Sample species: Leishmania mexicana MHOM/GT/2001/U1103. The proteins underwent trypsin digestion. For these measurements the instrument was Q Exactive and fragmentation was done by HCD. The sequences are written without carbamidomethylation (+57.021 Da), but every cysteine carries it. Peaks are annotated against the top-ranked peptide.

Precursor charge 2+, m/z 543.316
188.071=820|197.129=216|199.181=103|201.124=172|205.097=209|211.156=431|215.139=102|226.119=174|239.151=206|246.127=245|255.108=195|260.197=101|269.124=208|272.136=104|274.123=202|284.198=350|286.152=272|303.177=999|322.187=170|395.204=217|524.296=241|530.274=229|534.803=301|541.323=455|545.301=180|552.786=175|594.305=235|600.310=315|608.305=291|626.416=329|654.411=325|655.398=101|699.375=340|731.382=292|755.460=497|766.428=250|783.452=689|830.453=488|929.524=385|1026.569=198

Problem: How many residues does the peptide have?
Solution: The peptide is 8 residues long.

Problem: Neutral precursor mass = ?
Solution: Applying (m/z − 1.00728) × 2 yields 1084.617 Da.

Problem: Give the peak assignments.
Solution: 303.177 = y_2, 545.301 = y_4, 731.382 = y_5, 830.453 = y_6, 929.524 = y_7, 541.323 = b_4, 654.411 = b_5, 783.452 = b_6, 286.152 = y_2-NH3, 239.151 = b_2-NH3, 524.296 = b_4-NH3, 766.428 = b_6-NH3, 626.416 = a_5, 755.460 = a_6, 534.803 = p-NH3++

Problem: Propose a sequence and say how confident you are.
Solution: RVVWIEQR
Chance of being right: 0.99

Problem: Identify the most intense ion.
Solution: m/z 303.177: y_2, the last 2 residues (QR), charge 1+.